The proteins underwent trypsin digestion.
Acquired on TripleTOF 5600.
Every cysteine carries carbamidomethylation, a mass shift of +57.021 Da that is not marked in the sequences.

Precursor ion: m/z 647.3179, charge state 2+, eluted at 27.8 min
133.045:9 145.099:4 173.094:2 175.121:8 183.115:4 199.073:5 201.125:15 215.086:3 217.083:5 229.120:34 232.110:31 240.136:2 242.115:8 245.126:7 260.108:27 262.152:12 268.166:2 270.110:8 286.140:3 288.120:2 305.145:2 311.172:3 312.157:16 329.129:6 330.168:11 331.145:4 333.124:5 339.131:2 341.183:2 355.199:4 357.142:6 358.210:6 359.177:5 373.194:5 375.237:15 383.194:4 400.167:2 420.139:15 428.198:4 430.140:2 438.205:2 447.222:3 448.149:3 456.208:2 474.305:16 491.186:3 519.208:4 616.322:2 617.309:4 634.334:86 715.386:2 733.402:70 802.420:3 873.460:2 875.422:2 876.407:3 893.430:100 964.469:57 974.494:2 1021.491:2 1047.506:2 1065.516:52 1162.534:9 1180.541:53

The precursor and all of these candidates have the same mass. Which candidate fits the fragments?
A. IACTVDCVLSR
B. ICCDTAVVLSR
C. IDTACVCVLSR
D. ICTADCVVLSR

Answer: C
Matching b and y ions: 6 for A, 5 for B, 13 for C and 6 for D.

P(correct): 99%
Fragment annotation: 133.045 C(cam) immonium, 145.099 int TA-CO, 173.094 int TA, 175.121 y1, 199.073 int DT-H2O, 201.125 a2, 217.083 int DT, 229.120 b2, 232.110 int CV-CO, 245.126 y2-NH3, 260.108 int CV, 262.152 y2, 270.110 int DTA-H2O, 288.120 int DTA, 312.157 b3-H2O, 330.168 b3, 331.145 int ACV, 333.124 int TAC, 358.210 y3-NH3, 359.177 int VCV, 373.194 int CVL, 375.237 y3, 383.194 b4-H2O, 420.139 int CVC, 447.222 y7++, 448.149 int DTAC, 474.305 y4, 519.208 int CVCV, 616.322 y5-H2O, 617.309 y5-NH3, 634.334 y5, 715.386 y6-H2O, 733.402 y6, 875.422 y7-H2O, 876.407 y7-NH3, 893.430 y7, 964.469 y8, 1047.506 y9-H2O, 1065.516 y9, 1162.534 y10-H2O, 1180.541 y10